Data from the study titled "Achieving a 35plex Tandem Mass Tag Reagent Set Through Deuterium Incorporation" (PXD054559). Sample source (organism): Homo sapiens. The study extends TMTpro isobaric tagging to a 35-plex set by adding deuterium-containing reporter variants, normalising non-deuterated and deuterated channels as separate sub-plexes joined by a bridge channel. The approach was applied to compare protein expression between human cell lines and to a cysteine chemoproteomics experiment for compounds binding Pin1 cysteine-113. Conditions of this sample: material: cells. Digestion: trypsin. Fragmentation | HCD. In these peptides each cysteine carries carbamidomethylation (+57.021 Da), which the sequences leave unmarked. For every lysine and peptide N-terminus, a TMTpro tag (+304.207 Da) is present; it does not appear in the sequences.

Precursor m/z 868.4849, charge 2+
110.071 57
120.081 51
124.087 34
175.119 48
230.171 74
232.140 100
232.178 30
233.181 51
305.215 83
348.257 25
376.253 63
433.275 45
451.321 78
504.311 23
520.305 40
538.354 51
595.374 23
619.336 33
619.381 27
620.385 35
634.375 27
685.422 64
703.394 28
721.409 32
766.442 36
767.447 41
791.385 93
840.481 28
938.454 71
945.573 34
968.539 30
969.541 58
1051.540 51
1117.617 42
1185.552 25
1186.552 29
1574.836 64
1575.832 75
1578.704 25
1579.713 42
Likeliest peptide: AQDGDFIFSK
Conf.: secure
Runners-up: none close
Mods: only the fixed ones
Calculated monoisotopic mass: 1734.9438 Da
Error: +6.6 ppm
Bonds covered: 8 of 9
Protein: Prostaglandin F2 receptor negative regulator (PTGFRN, Q9P2B2)
Precursor neutral mass: 1734.955 Da
Order not shown by the fragments: G4-D5
Assignments:
110.071 57 ?
120.081 51 F immonium
124.087 34 ?
175.119 48 ?
230.171 74 ?
232.140 100 ?
232.178 30 ?
233.181 51 ?
305.215 83 tag ion
348.257 25 a1
376.253 63 b1
433.275 45 ?
451.321 78 y1
504.311 23 b2
520.305 40 ?
538.354 51 y2
595.374 23 ?
619.336 33 b3
619.381 27 ?
620.385 35 ?
634.375 27 ?
685.422 64 y3
703.394 28 ?
721.409 32 ?
766.442 36 ?
767.447 41 ?
791.385 93 b5
840.481 28 ?
938.454 71 b6
945.573 34 y5
968.539 30 ?
969.541 58 ?
1051.540 51 b7
1117.617 42 y7
1185.552 25 ?
1186.552 29 ?
1574.836 64 ?
1575.832 75 ?
1578.704 25 ?
1579.713 42 ?